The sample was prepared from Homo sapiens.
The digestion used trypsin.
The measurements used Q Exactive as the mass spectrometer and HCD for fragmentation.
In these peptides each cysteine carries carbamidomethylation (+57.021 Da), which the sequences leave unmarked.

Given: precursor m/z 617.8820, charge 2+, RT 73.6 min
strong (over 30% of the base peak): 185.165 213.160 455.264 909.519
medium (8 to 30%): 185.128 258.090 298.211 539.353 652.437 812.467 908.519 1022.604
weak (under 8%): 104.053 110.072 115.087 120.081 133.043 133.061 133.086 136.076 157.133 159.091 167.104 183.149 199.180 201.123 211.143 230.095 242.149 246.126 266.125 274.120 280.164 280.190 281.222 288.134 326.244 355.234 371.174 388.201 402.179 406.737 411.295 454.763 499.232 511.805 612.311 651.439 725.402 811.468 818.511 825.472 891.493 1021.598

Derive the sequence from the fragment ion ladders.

The neutral mass is 1233.749 Da for the 2+ precursor at m/z 617.8820.

y series from the C-terminal end, starting value H2O + H+ (19.018):
y1 185.128: +166.110 = R(+10.01)
y2 298.211: +113.083 = L/I
y3 411.295: +113.084 = L/I
y4 539.353: +128.058 = Q
y5 652.437: +113.084 = L/I
y6 812.467: +160.030 = C(+57.02)
y7 909.519: +97.052 = P
y8 1022.604: +113.085 = L/I
The gap from the last y ion to the whole peptide (MH+) is 212.15, which corresponds to possibly L/I + V

b ions read from the N-terminal end; the starting point is a proton (1.007):
b2 213.160: +212.153 = possibly L/I + V
b3 326.244: +113.084 = L/I

The steps fix [212.153]LPCLQLLR[+10.0083], where a mass stands for residues that they leave open. L = Leu or Ile.

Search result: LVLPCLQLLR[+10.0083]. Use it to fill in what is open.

212.153: LV, 212.152 by calculation
The peptide's calculated mass is 1233.751 Da.

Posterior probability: 99%
What each peak is:
  909.52 y7
  213.16 b2
  185.17 a2
  455.26 y7²⁺
  812.47 y6
  1022.60 y8
  652.44 y5
  185.13 y1
  258.09 internal-PC
  539.35 y4
  298.21 y2
  230.10 internal-PC-CO
  371.17 internal-LPC
  499.23 internal-PCLQ
  511.81 y8²⁺
  411.30 y3
  326.24 b3
  211.14 internal-LP
  183.15 internal-LP-CO
  246.13 internal-CL-CO
  242.15 internal-LQ
  725.40 internal-PCLQLL
  274.12 internal-CL
  355.23 internal-LQL
  133.04 imm. C(cam)
  402.18 internal-CLQ
  406.74 y6²⁺